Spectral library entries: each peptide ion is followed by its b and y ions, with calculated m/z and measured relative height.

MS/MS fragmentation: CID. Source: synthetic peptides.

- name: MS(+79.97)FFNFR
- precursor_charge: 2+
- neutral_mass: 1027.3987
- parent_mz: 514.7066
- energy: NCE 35
# m/z  intensité  attribution
175.1190  26.0  y1
299.0461  30.0  b2
322.1874  44.0  y2
365.6872  26.0  y5++
436.2303  100.0  y3
446.1145  13.0  b3
449.1864  12.0  y6++
583.2987  100.0  y4
593.1829  19.0  b4
707.2259  9.0  b5
730.3671  81.0  y5
854.2943  8.0  b6
897.3655  55.0  y6

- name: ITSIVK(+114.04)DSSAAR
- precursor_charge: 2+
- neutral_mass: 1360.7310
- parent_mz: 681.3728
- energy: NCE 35
# m/z  intensité  attribution
215.1390  4.0  b2
246.1561  6.0  y2
302.1711  5.0  b3
317.1932  9.0  y3
378.7343  1.0  b6++
404.2252  16.0  y4
415.2551  6.0  b4
424.7147  7.0  y7++
474.2489  34.0  y8++
479.7638  2.0  b8++
491.2572  35.0  y5
514.3235  9.0  b5
530.7909  21.0  y9++
558.7984  1.0  b10++
574.3069  87.0  y10++
606.2842  75.0  y6
624.8307  42.0  y11++
756.4614  24.0  b6
848.4221  100.0  y7
871.4883  15.0  b7
947.4905  78.0  y8
958.5204  7.0  b8
1045.5524  5.0  b9
1060.5746  14.0  y9
1116.5895  7.0  b10
1147.6066  20.0  y10
1187.6266  11.0  b11
1248.6543  1.0  y11

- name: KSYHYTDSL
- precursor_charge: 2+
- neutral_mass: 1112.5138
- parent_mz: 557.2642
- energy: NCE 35
# m/z  intensité  attribution
216.1343  1.0  b2
219.1339  19.0  y2
334.1609  4.0  y3
340.1635  1.0  b5++
379.1976  4.0  b3
390.6874  3.0  b6++
435.2086  8.0  y4
448.2009  40.0  b7++
491.7169  100.0  b8++
493.2167  1.0  y8++
516.2565  50.0  b4
598.2719  25.0  y5
679.3198  31.0  b5
735.3308  14.0  y6
780.3675  18.0  b6
895.3945  32.0  b7
898.3941  4.0  y7
982.4265  9.0  b8
985.4261  18.0  y8

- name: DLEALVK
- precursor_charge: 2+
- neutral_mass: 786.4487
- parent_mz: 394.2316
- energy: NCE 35
# m/z  intensité  attribution
147.1128  5.0  y1
229.1183  37.0  b2
246.1812  5.0  y2
336.7182  2.0  y6++
358.1609  6.0  b3
359.2653  3.0  y3
429.1980  1.0  b4
430.3024  15.0  y4
542.2820  4.0  b5
559.3450  100.0  y5
641.3505  7.0  b6